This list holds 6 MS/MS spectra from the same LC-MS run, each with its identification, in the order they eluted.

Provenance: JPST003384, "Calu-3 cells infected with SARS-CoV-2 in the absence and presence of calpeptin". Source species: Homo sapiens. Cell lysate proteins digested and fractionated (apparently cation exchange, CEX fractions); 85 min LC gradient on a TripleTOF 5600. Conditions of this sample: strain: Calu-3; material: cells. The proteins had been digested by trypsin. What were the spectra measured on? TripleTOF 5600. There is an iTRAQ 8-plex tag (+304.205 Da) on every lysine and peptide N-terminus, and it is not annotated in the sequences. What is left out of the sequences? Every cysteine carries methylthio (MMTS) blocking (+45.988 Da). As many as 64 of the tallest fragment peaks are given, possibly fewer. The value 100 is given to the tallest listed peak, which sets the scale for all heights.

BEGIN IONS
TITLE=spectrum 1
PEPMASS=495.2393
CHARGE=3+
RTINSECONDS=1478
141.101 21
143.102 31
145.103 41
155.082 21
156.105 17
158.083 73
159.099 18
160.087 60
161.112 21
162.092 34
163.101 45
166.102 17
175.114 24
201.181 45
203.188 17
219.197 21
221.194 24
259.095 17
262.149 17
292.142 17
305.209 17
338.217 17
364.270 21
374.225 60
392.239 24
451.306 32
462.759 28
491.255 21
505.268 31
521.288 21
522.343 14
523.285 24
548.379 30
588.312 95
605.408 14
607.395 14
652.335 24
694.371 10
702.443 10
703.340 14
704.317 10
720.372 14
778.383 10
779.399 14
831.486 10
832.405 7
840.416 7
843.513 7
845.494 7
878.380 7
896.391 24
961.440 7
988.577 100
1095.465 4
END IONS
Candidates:
  SMEEDPQTSR (99%)
Mods: only the fixed ones
Molecular formula: C52[13C]7H98N17[15N]O24S
Share of listed intensity explained: 22%
Bonds covered: 7 of 9
Peak labels: 262.149: y(2); 491.255: y(4); 588.312: y(5); 703.340: y(6); 961.440: y(8); 392.239: b(1); 523.285: b(2); 652.335: b(3); 896.391: b(5); 505.268: b(2)-H2O; 878.380: b(5)-H2O

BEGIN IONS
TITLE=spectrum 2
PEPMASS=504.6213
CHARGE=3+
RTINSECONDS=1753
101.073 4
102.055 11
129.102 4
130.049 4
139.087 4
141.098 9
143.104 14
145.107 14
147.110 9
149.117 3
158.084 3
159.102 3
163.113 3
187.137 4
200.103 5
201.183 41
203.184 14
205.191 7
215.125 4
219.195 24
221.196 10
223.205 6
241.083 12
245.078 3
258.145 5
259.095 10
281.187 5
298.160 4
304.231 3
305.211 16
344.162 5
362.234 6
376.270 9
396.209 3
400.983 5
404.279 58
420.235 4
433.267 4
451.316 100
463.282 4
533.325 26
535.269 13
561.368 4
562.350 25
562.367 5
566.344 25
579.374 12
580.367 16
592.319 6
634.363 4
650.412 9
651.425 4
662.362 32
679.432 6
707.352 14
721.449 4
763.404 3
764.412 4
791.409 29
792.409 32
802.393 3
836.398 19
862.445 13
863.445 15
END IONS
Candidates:
  VEEEAAQK (99%)
Mods: only the fixed ones
Molecular formula: C51[13C]14H110N16[15N]2O22
Share of listed intensity explained: 44%
Bonds covered: 7 of 7
Peak labels: 451.316: y(1); 579.374: y(2); 650.412: y(3); 721.449: y(4); 404.279: b(1); 533.325: b(2); 662.362: b(3); 791.409: b(4); 862.445: b(5); 561.368: y(2)-H2O; 562.350: y(2)-NH3; 634.363: a(3); 102.055: immonium E; 305.211: whole tag

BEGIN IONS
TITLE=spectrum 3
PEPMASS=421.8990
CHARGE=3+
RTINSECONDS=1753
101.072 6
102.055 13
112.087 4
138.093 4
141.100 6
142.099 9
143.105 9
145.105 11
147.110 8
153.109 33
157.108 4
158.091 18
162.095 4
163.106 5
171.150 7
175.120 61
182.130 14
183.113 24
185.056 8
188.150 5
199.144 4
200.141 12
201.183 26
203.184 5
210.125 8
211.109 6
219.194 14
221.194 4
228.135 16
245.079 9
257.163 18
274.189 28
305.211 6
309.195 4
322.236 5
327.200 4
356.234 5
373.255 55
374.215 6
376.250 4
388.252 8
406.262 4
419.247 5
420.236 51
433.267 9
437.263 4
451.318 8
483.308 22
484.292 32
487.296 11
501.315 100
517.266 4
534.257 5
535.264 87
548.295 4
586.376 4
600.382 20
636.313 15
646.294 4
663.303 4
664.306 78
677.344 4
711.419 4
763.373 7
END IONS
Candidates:
  DDEVQVVR (99%)
Mods: only the fixed ones
Molecular formula: C46[13C]7H90N15[15N]O19
Share of listed intensity explained: 66%
Bonds covered: 7 of 7
Peak labels: 175.120: y(1); 274.189: y(2); 373.255: y(3); 501.315: y(4); 600.382: y(5); 420.236: b(1); 535.264: b(2); 664.306: b(3); 763.373: b(4); 157.108: y(1)-H2O; 158.091: y(1)-NH3; 257.163: y(2)-NH3; 356.234: y(3)-NH3; 484.292: y(4)-NH3; 711.419: y(6)-H2O; 646.294: b(3)-H2O; 636.313: a(3); 171.150: int. VV-CO; 199.144: int. VV; 228.135: int. VQ; 245.079: int. DE; 327.200: int. VQV; 101.072: immonium Q; 102.055: immonium E; 112.087: immonium R-NH3; 305.211: whole tag

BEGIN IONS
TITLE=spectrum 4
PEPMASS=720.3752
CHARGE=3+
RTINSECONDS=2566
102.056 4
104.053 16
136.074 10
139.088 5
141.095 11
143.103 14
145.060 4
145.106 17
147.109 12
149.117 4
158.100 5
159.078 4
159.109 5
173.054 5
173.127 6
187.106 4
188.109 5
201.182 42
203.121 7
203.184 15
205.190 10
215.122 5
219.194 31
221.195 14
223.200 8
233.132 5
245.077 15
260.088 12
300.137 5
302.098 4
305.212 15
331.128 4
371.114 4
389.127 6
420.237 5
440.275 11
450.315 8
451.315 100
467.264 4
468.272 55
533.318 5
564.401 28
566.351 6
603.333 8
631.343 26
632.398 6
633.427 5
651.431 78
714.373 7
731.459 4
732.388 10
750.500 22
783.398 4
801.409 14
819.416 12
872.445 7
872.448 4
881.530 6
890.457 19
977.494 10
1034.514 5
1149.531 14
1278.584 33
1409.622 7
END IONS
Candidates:
  YYTSASGDEMVSLK (99%)
Mods: only the fixed ones
Molecular formula: C81[13C]14H151N21[15N]2O31S
Share of listed intensity explained: 68%
Bonds covered: 13 of 13
Peak labels: 451.315: y(1); 564.401: y(2); 651.431: y(3); 750.500: y(4); 881.530: y(5); 714.373: y(11)^2; 468.272: b(1); 631.343: b(2); 732.388: b(3); 819.416: b(4); 890.457: b(5); 977.494: b(6); 1034.514: b(7); 1149.531: b(8); 1278.584: b(9); 1409.622: b(10); 633.427: y(3)-H2O; 801.409: b(4)-H2O; 872.445: b(5)-H2O; 440.275: a(1); 603.333: a(2); 145.060: int. SG; 159.078: int. SA; 173.054: int. GD; 187.106: int. VS; 245.077: int. DE; 260.088: int. SGD; 302.098: int. GDE; 331.128: int. ASGD; 389.127: int. SGDE; 102.056: immonium E; 104.053: immonium M; 136.074: immonium Y; 305.212: whole tag

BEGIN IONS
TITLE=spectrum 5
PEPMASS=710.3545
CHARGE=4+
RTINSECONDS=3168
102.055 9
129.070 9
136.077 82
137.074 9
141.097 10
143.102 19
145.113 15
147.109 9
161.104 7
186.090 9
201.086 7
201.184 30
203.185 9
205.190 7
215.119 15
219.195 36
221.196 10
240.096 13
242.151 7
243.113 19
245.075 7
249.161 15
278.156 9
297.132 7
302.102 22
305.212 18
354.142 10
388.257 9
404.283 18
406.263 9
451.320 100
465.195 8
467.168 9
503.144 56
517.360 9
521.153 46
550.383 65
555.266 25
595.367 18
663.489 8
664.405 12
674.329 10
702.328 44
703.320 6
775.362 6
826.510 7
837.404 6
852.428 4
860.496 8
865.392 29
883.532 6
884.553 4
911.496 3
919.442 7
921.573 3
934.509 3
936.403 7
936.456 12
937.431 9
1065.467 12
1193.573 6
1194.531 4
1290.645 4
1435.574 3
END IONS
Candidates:
  TCFYAEQGGQIYDEGYLVK (90%)
Mods: only the fixed ones
Molecular formula: C114[13C]14H192N28[15N]2O38S2
Share of listed intensity explained: 42%
Bonds covered: 7 of 18
Peak labels: 451.320: y(1); 550.383: y(2); 406.263: b(1); 555.266: b(2); 702.328: b(3); 865.392: b(4); 1065.467: b(6); 674.329: a(3); 302.102: int. DEG; 102.055: immonium E; 136.077: immonium Y; 305.212: whole tag

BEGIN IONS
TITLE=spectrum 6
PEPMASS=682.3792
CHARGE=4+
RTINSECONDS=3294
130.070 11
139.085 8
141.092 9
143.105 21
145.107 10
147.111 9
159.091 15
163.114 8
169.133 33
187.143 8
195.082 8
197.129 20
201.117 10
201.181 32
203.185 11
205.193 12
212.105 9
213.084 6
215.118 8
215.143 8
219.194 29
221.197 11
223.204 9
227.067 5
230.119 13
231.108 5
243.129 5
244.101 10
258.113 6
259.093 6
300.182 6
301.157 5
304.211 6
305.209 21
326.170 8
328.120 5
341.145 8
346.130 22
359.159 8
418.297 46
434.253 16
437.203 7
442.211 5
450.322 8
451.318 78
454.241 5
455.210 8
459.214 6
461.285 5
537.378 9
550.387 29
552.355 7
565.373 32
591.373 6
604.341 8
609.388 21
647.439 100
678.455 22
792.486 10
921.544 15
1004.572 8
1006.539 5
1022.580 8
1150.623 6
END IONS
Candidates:
  LFLNETQTQEITEDIPVK (99%)
Mods: only the fixed ones
Molecular formula: C108[13C]14H200N28[15N]2O39
Share of listed intensity explained: 41%
Bonds covered: 10 of 17
Peak labels: 451.318: y(1); 550.387: y(2); 647.439: y(3); 418.297: b(1); 565.373: b(2); 678.455: b(3); 792.486: b(4); 921.544: b(5); 1022.580: b(6); 1150.623: b(7); 1004.572: b(6)-H2O; 537.378: a(2); 326.170: int. DIP